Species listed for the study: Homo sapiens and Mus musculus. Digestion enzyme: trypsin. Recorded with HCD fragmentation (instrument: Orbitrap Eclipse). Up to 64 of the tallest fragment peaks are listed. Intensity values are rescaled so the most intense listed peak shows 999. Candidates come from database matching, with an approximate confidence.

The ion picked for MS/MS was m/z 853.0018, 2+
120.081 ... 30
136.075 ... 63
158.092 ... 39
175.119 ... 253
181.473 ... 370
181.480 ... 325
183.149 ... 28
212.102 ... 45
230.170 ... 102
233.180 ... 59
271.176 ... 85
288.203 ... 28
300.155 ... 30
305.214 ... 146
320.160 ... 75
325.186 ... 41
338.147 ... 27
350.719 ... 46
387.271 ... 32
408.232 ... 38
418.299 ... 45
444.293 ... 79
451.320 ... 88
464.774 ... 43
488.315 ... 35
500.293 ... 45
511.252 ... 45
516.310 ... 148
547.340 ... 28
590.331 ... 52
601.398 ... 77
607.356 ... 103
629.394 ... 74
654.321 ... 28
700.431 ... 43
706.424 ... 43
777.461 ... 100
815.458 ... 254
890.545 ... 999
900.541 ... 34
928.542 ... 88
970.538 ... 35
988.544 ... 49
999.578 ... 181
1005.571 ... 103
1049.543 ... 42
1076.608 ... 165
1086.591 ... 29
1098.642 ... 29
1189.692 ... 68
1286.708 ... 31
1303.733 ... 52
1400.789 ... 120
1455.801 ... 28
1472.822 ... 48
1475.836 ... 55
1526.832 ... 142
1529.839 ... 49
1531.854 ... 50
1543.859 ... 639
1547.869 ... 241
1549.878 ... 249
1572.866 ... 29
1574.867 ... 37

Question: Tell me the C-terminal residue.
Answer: The residue is arginine (R).

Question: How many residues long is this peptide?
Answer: Number of residues: 13.

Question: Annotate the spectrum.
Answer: 136.075 Y immonium | 158.092 y1-NH3 | 175.119 y1 | 271.176 y2-NH3 | 288.203 y2 | 300.155 internal LAD | 305.214 intact tag | 320.160 internal VYG | 387.271 y3 | 444.293 y4 | 488.315 a2 | 516.310 b2 | 590.331 y5-NH3 | 601.398 a3 | 607.356 y5 | 629.394 b3 | 700.431 b4 | 706.424 y6 | 777.461 y7 | 815.458 b5 | 890.545 y8 | 900.541 a6 | 928.542 b6 | 988.544 y9-NH3 | 999.578 b7 | 1005.571 y9 | 1076.608 y10 | 1098.642 b8 | 1189.692 y11 | 1286.708 y12-NH3 | 1303.733 y12

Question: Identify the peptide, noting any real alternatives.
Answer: (tmtpro)-PNLADLAVYGVLR - very high, 99%

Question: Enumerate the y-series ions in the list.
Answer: y1, y2, y3, y4, y5, y6, y7, y8, y9, y10, y11 and y12.

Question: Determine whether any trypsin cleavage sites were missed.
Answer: The peptide contains none.

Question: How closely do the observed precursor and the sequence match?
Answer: Error -0.3 ppm vs. calculated m/z 853.0020.